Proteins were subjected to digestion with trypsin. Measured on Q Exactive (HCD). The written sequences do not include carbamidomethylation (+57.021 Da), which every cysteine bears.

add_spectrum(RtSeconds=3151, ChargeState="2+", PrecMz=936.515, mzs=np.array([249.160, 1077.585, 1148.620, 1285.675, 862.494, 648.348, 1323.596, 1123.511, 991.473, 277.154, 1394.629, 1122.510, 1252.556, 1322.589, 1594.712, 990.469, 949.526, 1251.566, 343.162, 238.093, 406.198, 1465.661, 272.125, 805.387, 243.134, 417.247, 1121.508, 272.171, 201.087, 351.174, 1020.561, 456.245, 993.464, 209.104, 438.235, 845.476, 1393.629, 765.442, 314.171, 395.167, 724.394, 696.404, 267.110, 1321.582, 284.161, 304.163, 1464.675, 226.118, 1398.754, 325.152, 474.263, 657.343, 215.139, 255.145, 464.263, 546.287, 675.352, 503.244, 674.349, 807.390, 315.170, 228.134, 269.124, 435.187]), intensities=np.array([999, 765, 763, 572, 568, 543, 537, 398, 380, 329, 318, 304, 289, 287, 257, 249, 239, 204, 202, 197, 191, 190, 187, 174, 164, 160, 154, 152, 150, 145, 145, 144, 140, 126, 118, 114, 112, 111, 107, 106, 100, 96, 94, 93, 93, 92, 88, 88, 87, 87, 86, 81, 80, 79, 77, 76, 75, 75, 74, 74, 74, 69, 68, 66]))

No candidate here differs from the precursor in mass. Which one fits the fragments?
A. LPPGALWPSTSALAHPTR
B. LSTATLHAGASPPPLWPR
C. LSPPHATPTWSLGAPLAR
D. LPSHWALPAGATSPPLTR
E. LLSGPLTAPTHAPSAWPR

B; LSTATLHAGASPPPLWPR.

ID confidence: near certain, 99%
Peak labels: y(10) (1077.585), y(11) (1148.620), y(12) (1285.675), y(7) (862.494), y(8) (949.526), y(2) (272.171), y(9) (1020.561), b(5)-18 (456.245), y(7)-17 (845.476), y(6) (765.442), b(7) (724.394), a(7) (696.404), b(3)-18 (284.161), y(13) (1398.754), y(2)-17 (255.145)
Probable co-eluting peptide: YIEAAAEMGQMQELER [z=2] - b(2) (277.154), y(2) (304.163), b(3) (406.198), y(3) (417.247), y(4) (546.287), y(5) (674.349), y(6) (805.387), y(8) (990.469), y(9) (1121.508), y(11) (1321.582)